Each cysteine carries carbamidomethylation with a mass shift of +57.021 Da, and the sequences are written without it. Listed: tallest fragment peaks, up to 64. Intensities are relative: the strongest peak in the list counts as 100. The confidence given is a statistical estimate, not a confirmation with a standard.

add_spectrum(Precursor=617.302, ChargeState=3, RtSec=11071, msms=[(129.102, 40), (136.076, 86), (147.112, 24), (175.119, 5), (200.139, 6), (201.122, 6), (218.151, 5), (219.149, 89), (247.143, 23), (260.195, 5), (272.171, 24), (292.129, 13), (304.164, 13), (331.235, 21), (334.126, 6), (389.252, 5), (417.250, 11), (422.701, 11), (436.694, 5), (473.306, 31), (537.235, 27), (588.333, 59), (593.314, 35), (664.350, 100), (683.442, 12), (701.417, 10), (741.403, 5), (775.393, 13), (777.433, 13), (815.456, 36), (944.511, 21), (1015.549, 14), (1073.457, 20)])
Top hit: DKTHGDFASNIAMMLAK, very likely
Modifications: none; Elemental formula: C79H128N22O25S2; Matched intensity: 39%; Cleavages seen: 7 of 16; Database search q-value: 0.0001; Protein: Arginine--tRNA ligase (argS, Q88CU1); Location: 37-53; Order not fixed by the main ion series: D1-A8, S9-N10
Peaks accounted for: 129.102 (y1-H2O), 147.112 (y1), 200.139 (y2-H2O), 201.122 (y2-NH3), 218.151 (y2), 331.235 (y3), 334.126 (internal AMM), 436.694 (b8++), 537.235 (b10++), 593.314 (y5), 664.350 (y6), 777.433 (y7), 1073.457 (b10)
Apparently also in the isolation window: FVGLYQQAENLDAAALK [z=3] - 247.143 (b2), 260.195 (y2), 304.164 (b3), 417.250 (b4), 473.306 (y5), 588.333 (y6), 701.417 (y7), 815.456 (y8)

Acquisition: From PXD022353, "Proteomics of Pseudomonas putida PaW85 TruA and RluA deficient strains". Biological source: Pseudomonas putida KT2440. Conditions of this sample: strain: PaW85 (KT2440 isogenic); material: whole cells; genotype: truA deletion; medium: M9 glucose + casamino acids; time: mid-log phase. Digestion: trypsin. MS used: LTQ Orbitrap XL.